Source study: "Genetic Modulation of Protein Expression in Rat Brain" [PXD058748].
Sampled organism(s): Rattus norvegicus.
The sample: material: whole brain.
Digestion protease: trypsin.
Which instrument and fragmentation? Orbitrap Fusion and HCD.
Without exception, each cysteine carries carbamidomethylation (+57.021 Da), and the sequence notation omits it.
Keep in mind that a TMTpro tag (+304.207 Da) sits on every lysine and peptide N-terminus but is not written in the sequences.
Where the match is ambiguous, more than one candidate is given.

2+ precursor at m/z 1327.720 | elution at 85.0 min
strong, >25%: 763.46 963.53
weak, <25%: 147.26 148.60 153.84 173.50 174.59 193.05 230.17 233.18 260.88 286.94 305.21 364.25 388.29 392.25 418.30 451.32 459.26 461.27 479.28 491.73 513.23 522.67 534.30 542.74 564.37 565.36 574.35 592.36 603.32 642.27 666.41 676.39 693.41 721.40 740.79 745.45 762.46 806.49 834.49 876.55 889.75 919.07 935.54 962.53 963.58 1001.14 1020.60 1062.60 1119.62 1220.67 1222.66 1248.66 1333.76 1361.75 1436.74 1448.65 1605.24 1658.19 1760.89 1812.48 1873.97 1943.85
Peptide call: SSLELEVGEIASDGSIPTNK
Estimated probability: 0.99
PTMs: only the fixed ones | Calculated monoisotopic mass: 2653.4307 Da | From protein: Vacuolar protein sorting 13 homolog C (Vps13c, A0A8I5ZMR7) | Location: 2850-2869 | Species: Rattus norvegicus | Measured neutral mass: 2653.425 Da
Matched peaks:
305.21 whole tag
364.25 a1
392.25 b1
451.32 y1
461.27 b2-H2O
479.28 b2
564.37 a3
565.36 y2
574.35 b3-H2O
592.36 b3
666.41 y3
693.41 a4
721.40 b4
745.45 y4-H2O
763.46 y4
806.49 a5
834.49 b5
876.55 y5
935.54 a6
963.53 b6
963.58 y6
1020.60 y7
1062.60 b7
1119.62 b8
1220.67 a9
1222.66 y9
1248.66 b9
1333.76 a10
1361.75 b10
1760.89 b15-H2O
1873.97 b16-H2O